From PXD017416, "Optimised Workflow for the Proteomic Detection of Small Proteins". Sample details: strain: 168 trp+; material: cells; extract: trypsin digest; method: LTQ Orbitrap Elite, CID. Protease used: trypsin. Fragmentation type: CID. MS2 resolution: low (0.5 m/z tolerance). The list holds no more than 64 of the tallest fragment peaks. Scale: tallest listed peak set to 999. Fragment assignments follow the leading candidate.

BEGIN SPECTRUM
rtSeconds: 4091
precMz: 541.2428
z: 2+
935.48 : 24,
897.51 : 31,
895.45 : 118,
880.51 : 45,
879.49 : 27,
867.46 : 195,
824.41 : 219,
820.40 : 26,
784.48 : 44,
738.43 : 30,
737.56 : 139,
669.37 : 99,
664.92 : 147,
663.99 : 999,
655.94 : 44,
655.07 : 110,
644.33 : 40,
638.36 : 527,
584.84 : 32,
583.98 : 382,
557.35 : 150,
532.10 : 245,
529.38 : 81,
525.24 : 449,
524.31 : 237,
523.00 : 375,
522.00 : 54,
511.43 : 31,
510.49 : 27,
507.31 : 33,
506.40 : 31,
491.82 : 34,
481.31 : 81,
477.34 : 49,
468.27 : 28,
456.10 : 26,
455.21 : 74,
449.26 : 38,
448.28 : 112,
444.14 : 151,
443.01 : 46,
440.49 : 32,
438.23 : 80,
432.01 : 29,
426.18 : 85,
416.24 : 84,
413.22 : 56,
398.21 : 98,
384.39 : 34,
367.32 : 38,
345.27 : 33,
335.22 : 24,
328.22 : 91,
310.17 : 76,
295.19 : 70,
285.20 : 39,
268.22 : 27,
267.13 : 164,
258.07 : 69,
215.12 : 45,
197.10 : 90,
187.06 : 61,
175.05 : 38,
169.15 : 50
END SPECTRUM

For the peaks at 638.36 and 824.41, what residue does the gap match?
It works out to 186.05, which fits tryptophan (W) (residue mass 186.08).

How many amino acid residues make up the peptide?
It has 9 residues.

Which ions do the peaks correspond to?
* 438.23 = y3
* 525.24 = y4
* 638.36 = y5
* 824.41 = y6
* 895.45 = y7
* 448.28 = y7^2+
* 187.06 = b2
* 258.07 = b3
* 444.14 = b4
* 557.35 = b5
* 644.33 = b6
* 935.48 = b8
* 507.31 = y4-H2O
* 169.15 = b2-H2O
* 426.18 = b4-H2O
* 416.24 = a4
* 532.10 = prec-H2O^2+

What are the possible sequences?
ADAWLSC[Carbamidomethyl]MK - high, 99%

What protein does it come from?
Group 2 truncated hemoglobin YjbI (yjbI, O31607), residues 86 to 94.

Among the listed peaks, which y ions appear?
y3, y4, y5, y6 and y7.

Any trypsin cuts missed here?
Count: 0.